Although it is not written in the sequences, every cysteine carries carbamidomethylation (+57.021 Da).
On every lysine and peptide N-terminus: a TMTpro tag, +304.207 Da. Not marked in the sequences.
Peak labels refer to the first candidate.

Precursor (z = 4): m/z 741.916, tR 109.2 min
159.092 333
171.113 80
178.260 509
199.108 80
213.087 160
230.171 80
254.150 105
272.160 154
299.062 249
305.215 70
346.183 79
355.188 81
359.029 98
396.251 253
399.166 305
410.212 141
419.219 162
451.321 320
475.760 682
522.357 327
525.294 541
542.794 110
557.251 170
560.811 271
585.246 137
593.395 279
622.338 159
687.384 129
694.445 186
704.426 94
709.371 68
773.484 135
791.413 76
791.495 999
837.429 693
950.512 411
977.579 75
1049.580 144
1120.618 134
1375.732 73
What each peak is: 791.495 is y5, 837.429 is b5, 950.512 is b6, 159.092 is imm(W), 522.357 is y2, 451.321 is y1, 399.166 is internal-PDW, 593.395 is y3, 396.251 is y5^2+, 694.445 is y4, 213.087 is internal-PD, 622.338 is b3, 272.160 is internal-AVT, 1049.580 is b7, 585.246 is internal-PDWW, 773.484 is y5-H2O, 1120.618 is b8, 254.150 is internal-AVT-H2O, 199.108 is internal-PT, 171.113 is internal-VA, 977.579 is y6, 1375.732 is y9, 305.215 is cleaved tag, 709.371 is b4
Best hit: TSESQLVAVTAVVPDWWPTAAK
Confidence: high, 99%
Runners-up: none
Explained intensity: 62%
Cleavages seen: 13 of 21
From protein: Iron-sulfur cluster assembly factor IBA57, mitochondrial (Iba57, Q8CAK1)
Species: Mus musculus
Order not shown by the fragments: T1-E3, V9-V13, P14-W16

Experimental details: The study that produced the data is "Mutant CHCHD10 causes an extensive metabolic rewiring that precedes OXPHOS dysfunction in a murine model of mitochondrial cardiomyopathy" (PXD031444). Sample from Mus musculus. The sample: material: heart. Enzymatic digestion was performed using trypsin. These are HCD spectra acquired on Orbitrap Fusion Lumos.